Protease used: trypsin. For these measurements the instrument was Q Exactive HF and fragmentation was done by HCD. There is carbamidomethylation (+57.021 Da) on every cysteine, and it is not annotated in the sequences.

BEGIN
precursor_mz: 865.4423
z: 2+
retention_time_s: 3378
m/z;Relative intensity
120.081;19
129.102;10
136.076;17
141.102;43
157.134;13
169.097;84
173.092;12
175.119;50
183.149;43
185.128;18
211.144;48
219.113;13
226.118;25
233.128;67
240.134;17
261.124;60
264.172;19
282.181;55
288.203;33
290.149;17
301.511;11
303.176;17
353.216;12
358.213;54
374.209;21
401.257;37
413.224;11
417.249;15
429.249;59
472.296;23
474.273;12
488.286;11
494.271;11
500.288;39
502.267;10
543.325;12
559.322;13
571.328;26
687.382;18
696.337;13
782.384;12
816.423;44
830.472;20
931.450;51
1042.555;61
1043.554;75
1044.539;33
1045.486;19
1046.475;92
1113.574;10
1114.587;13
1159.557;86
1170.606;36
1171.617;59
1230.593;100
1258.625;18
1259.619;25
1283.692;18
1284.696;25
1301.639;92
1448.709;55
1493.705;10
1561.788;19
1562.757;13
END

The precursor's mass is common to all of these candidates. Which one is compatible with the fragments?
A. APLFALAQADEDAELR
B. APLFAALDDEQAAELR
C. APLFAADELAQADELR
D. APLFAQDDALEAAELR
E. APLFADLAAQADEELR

B
For the b and y ions, the match counts are 13 for A, 19 for B, 14 for C, 13 for D and 12 for E.

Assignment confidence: 0.99
Annotation:
| m/z | ion |
|---|---|
| 1230.59 | y11 |
| 1046.48 | y9 |
| 1301.64 | y12 |
| 1159.56 | y10 |
| 169.10 | b2 |
| 429.25 | b4 |
| 282.18 | b3 |
| 1448.71 | y13 |
| 358.21 | int. PLF |
| 931.45 | y8 |
| 175.12 | y1 |
| 211.14 | int. PL |
| 816.42 | y7 |
| 183.15 | int. PL-CO |
| 141.10 | a2 |
| 500.29 | b5 |
| 401.26 | a4 |
| 288.20 | y2 |
| 571.33 | b6 |
| 472.30 | a5 |
| 264.17 | b3-H2O |
| 1561.79 | y14 |
| 120.08 | immonium F |
| 687.38 | y6 |
| 185.13 | int. AL |
| 290.15 | int. FAA |
| 417.25 | y3 |
| 559.32 | y5 |
| 219.11 | int. FA |
| 157.13 | int. AL-CO |
| 488.29 | y4 |